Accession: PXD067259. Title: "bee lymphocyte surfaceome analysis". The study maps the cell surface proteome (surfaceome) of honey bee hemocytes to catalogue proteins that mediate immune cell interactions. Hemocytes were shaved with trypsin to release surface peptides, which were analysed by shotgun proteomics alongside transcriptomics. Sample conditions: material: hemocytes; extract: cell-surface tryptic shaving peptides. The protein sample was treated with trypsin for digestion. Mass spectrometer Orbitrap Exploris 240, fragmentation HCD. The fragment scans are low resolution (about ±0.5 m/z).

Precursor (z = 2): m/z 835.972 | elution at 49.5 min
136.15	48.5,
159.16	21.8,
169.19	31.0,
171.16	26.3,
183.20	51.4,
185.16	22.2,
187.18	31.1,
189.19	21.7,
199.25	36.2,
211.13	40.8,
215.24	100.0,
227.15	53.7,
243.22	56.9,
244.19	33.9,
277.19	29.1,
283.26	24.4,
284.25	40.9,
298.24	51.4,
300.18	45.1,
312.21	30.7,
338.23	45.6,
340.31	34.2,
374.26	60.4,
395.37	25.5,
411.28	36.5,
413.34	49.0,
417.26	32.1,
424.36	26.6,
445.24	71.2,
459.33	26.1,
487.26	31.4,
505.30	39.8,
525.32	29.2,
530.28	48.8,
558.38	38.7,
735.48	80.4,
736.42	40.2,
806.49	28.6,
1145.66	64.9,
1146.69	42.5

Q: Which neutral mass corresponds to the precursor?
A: 1669.929 Da [(m/z − 1.00728) × 2].

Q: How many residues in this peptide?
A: 15 residues long.

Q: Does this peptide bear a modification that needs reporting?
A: No, there is none to report.

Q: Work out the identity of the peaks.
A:
Y immonium 136.15
a2 215.24
b2 243.22
b3-H2O 338.23
b4-H2O 395.37
b4 413.34
y3 424.36
y8-H2O(2+) 459.33
y4 525.32
y6 735.48
y7 806.49
y10 1145.66

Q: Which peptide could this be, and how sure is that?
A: EILGLPLEAPLTNYK (prob. 0.99)

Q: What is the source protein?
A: leucine--tRNA ligase (LOC412282, A0A7M7TFB6), residues 354 to 368.

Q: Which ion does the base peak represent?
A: At m/z 215.24 the ion is a2, which denotes the first 2 residues (EI), charge 1+, minus CO.

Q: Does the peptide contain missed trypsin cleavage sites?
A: No.